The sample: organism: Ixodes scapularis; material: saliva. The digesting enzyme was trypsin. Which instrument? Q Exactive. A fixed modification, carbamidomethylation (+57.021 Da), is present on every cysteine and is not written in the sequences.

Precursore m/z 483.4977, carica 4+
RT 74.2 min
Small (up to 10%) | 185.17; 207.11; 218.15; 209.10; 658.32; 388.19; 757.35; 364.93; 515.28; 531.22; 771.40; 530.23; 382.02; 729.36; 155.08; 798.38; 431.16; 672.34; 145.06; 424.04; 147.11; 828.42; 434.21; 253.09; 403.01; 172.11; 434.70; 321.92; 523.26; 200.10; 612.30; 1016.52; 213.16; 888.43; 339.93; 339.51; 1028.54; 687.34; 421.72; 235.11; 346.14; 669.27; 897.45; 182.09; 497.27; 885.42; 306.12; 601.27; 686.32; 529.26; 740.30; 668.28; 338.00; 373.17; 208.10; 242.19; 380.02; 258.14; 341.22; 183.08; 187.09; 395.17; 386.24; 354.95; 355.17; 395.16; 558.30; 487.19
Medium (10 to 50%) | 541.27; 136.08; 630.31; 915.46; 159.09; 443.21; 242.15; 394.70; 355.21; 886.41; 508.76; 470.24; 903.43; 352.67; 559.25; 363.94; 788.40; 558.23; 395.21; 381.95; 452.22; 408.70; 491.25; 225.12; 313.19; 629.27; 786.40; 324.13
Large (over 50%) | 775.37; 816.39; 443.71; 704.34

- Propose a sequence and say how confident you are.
  SGLKEDWVLQAYADHAK, probability 99%

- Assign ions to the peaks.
  136.08 = immonium Y, 145.06 = b(2), 147.11 = y(1), 159.09 = immonium W, 172.11 = int QA-CO, 185.17 = int VL-CO, 200.10 = int QA, 207.11 = int AY-CO, 209.10 = int HA, 213.16 = int VL, 218.15 = y(2), 235.11 = int AY, 242.15 = int LQ, 242.19 = int LK, 253.09 = int DH, 258.14 = b(3), 313.19 = int LQA, 324.13 = int ADH, 339.51 = y(9)^3, 341.22 = int VLQ, 352.67 = y(6)^2, 355.21 = y(3), 373.17 = int KED, 386.24 = b(4), 388.19 = y(7)^2, 408.70 = b(7)^2, 431.16 = int EDW, 443.21 = y(8)-H2O^2, 443.71 = y(8)-NH3^2, 452.22 = y(8)^2, 470.24 = y(4), 487.19 = int YADH, 497.27 = b(5)-H2O, 508.76 = y(9)^2, 515.28 = b(5), 523.26 = y(5)-H2O, 541.27 = y(5), 558.30 = y(10)^2, 559.25 = int KEDW, 612.30 = b(6)-H2O, 630.31 = b(6), 687.34 = b(12)-NH3^2, 704.34 = y(6), 775.37 = y(7), 788.40 = a(7), 798.38 = b(7)-H2O, 816.39 = b(7), 885.42 = y(8)-H2O, 886.41 = y(8)-NH3, 897.45 = b(8)-H2O, 903.43 = y(8), 915.46 = b(8), 1016.52 = y(9), 1028.54 = b(9)

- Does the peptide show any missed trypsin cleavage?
  Yes, 1; the enzyme did not cut after K4.

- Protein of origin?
  Putative serine proteinase inhibitor (A0A4D5S348, Ixodes scapularis), residues 89 to 105; it is shared, with other genes numbering 4.

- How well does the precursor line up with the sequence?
  Theoretical m/z = 483.4969, thus error = +1.7 ppm.

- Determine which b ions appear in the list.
  b2, b3, b4, b5, b6, b7, b8 and b9.